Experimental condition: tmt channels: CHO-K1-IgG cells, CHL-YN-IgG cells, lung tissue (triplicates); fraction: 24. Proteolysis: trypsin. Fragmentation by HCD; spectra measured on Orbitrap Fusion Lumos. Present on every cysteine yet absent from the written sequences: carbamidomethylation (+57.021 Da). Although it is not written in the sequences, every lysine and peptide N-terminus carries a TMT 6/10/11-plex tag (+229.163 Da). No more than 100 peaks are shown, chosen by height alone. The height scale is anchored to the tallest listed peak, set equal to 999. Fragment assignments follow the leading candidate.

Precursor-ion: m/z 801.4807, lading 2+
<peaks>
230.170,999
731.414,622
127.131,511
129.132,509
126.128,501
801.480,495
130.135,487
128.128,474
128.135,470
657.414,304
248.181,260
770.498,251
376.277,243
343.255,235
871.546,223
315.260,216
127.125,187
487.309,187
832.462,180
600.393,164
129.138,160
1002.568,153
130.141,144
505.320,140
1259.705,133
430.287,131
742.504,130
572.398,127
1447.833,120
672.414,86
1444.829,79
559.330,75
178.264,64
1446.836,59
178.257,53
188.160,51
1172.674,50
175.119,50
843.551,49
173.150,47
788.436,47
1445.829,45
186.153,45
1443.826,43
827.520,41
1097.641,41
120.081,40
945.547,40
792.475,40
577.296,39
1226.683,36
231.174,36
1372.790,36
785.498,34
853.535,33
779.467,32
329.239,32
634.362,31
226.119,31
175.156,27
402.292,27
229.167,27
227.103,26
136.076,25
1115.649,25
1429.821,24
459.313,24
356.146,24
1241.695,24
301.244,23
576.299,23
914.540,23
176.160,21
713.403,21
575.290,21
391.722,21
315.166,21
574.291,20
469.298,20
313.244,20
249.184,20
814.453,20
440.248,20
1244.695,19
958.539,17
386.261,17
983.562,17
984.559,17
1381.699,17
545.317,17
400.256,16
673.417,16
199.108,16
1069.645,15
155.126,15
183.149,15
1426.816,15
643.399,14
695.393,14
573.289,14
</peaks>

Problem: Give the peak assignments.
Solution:
- 126.128: reporter ion
- 127.125: reporter ion
- 127.131: reporter ion
- 128.128: reporter ion
- 128.135: reporter ion
- 129.132: reporter ion
- 129.138: reporter ion
- 130.135: reporter ion
- 130.141: reporter ion
- 199.108: int. TP
- 227.103: int. PE
- 230.170: whole tag
- 231.174: whole tag+i
- 315.166: int. SGLG
- 315.260: a1
- 343.255: b1
- 356.146: int. PEE
- 376.277: y1
- 402.292: a2
- 430.287: b2
- 459.313: a3
- 469.298: b3-H2O
- 487.309: b3
- 505.320: y2
- 572.398: a4
- 600.393: b4
- 634.362: y3
- 657.414: b5
- 713.403: y4-H2O
- 731.414: y4
- 742.504: a6
- 770.498: b6
- 792.475: precursor-H2O(2+)
- 801.480: precursor(2+)
- 814.453: y5-H2O
- 832.462: y5
- 843.551: a7
- 853.535: b7-H2O
- 871.546: b7
- 945.547: y6
- 1002.568: y7
- 1069.645: a9
- 1097.641: b9
- 1115.649: y8
- 1172.674: y9
- 1226.683: b10
- 1241.695: y10-H2O
- 1259.705: y10

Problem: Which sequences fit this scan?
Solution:
1. ISGLGLTPEEK (99%)

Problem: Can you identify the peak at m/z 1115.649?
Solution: You are looking at y8 at m/z 1115.649, which corresponds to the last 8 residues (LGLTPEEK), charge 1+.

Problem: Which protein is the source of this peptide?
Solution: Apoptosis-inducing factor 1, mitochondrial (H671_xg19977, A0A061HZ30), residues 119 to 129 (other genes whose proteins hold it: 1).

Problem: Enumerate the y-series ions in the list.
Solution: y1, y2, y3, y4, y5, y6, y7, y8, y9 and y10.